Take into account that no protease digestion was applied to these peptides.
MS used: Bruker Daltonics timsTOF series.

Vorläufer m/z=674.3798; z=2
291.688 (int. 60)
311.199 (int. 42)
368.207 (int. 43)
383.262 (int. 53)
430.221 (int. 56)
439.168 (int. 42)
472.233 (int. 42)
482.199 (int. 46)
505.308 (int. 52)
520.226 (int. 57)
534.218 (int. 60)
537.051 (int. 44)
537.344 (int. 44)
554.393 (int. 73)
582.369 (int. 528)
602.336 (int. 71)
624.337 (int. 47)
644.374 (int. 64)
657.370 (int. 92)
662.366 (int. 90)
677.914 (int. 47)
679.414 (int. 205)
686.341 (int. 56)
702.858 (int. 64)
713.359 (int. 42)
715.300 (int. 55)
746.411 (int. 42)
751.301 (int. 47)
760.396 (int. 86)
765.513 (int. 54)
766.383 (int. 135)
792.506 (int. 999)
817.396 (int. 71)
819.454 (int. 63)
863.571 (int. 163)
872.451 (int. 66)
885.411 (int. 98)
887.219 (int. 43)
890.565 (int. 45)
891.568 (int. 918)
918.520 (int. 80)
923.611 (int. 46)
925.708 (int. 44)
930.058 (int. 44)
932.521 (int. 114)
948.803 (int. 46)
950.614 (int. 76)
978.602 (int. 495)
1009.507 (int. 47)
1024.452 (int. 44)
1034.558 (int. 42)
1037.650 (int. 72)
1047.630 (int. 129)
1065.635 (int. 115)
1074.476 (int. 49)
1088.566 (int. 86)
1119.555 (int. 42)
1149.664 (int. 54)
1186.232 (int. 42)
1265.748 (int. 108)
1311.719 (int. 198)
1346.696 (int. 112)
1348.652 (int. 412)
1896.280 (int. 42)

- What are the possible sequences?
  RVVNLPLVSSTY [high, 99%]

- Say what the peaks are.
  582.369 b5, 679.414 b6, 766.383 y7, 792.506 b7, 863.571 a8, 891.568 b8, 950.614 a9, 978.602 b9, 1037.650 a10, 1047.630 b10-H2O, 1065.635 b10, 1149.664 b11-NH3

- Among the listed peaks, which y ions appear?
  y7.

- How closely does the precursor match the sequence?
  With a calculated m/z of 674.3852, the error comes to -8.0 ppm.

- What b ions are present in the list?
  b5, b6, b7, b8, b9 and b10.